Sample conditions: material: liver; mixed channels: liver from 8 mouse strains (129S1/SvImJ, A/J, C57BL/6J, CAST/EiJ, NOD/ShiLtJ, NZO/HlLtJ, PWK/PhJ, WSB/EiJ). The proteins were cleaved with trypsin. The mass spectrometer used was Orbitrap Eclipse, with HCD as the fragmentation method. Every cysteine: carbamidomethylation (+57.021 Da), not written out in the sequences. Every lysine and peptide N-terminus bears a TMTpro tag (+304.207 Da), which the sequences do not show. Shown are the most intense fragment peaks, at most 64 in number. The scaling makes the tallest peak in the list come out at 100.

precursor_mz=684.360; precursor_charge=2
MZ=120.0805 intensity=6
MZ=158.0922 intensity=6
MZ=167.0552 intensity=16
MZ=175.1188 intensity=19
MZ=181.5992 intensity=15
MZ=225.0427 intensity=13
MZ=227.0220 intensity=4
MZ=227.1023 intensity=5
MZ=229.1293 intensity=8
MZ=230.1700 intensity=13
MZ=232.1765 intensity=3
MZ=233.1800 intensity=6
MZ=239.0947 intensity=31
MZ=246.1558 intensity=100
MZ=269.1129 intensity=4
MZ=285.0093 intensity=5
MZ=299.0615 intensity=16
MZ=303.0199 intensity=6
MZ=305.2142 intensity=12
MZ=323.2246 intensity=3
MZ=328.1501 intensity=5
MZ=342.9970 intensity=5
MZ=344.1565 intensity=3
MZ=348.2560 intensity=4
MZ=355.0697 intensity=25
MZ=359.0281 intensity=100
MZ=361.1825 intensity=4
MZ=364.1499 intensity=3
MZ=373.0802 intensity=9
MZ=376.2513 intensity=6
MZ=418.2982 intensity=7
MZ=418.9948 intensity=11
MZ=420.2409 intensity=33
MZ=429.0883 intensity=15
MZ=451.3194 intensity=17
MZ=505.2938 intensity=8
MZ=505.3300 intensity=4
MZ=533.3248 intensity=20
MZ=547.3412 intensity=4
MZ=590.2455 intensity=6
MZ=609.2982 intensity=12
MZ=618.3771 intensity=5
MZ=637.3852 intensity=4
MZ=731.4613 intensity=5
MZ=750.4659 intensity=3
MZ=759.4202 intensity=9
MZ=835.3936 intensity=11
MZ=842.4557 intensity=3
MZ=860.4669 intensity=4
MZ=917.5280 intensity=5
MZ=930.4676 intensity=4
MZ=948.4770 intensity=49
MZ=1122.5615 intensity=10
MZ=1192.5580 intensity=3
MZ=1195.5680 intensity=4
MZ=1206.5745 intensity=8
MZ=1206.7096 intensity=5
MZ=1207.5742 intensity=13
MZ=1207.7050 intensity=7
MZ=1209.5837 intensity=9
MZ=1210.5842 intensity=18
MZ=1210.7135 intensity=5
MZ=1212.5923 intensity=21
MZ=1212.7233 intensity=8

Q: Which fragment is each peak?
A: 175.12 y1+, 246.16 y2+, 361.18 y3+, 609.30 y5+, 835.39 y7+, 948.48 y8+, 420.24 b1+, 533.32 b2+, 759.42 b4+, 860.47 b5+, 1122.56 b7+, 158.09 y1-NH3+, 229.13 y2-NH3+, 344.16 y3-NH3+, 930.47 y8-H2O+, 842.46 b5-H2O+, 505.33 a2+, 328.15 internal PET, 364.15 internal TFD, 590.25 internal PETFD, 120.08 immonium F, 305.21 whole tag

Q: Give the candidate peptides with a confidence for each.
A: DLPETFDAR
Posterior probability: 99%